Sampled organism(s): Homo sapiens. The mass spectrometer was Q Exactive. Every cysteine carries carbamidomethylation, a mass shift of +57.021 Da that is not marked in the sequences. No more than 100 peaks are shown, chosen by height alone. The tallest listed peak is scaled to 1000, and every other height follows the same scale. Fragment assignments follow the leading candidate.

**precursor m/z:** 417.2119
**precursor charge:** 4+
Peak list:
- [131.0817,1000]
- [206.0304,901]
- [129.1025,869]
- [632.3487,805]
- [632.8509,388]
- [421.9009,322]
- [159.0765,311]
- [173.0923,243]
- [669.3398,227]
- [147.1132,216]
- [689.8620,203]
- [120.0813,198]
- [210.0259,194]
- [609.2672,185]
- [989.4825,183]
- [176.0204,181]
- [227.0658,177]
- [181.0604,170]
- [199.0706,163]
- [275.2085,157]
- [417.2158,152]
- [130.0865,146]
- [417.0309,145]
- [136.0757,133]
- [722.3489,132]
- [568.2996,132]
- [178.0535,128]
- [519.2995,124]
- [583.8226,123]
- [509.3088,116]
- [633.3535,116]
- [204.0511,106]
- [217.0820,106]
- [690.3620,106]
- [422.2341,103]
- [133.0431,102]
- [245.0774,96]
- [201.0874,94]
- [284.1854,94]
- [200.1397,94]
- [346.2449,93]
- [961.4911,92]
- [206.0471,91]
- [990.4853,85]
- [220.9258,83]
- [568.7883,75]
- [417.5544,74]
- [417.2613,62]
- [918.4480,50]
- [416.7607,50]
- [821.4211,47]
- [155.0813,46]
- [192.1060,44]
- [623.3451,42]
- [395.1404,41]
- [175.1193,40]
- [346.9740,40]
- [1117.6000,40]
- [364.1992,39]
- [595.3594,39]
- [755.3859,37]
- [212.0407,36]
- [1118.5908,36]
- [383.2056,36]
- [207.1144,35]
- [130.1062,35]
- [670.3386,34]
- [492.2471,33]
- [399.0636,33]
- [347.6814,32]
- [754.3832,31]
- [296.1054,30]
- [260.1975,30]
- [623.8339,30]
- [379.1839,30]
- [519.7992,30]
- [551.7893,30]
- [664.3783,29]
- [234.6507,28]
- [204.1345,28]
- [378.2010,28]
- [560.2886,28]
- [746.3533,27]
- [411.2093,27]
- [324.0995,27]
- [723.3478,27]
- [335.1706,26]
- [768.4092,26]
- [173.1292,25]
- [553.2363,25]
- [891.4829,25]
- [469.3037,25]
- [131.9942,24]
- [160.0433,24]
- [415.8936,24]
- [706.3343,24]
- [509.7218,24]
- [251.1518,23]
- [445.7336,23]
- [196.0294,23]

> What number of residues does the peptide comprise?
Residue count: 14.

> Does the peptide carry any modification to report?
The answer is no.

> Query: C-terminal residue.
Lysine, written K.

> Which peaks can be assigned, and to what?
147.11 -> y(1), 275.21 -> y(2), 346.24 -> y(3), 509.31 -> y(4), 669.34 -> y(5), 335.17 -> y(5)(2+), 768.41 -> y(6), 519.30 -> y(8)(2+), 583.82 -> y(9)(2+), 632.35 -> y(10)(2+), 421.90 -> y(10)(3+), 689.86 -> y(11)(2+), 754.38 -> y(12)(2+), 159.08 -> b(2), 129.10 -> y(1)-18, 130.09 -> y(1)-17, 623.35 -> y(10)-18(2+), 623.83 -> y(10)-17(2+), 131.08 -> a(2), 417.22 -> precursor(4+), 383.21 -> internal PER, 395.14 -> internal CYA, 595.36 -> internal PERLV, 755.39 -> internal PERLVC, 133.04 -> imm C(cam), 136.08 -> imm Y, 130.11 -> y(1)-18 M+1, 422.23 -> y(10)(3+) M+1, 519.80 -> y(8)(2+) M+1, 632.85 -> y(10)(2+) M+1, 633.35 -> y(10)(2+) M+2, 670.34 -> y(5) M+1, 690.36 -> y(11)(2+) M+1

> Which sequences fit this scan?
SAEDPERLVCYAKK
Certainty: almost certain, 99%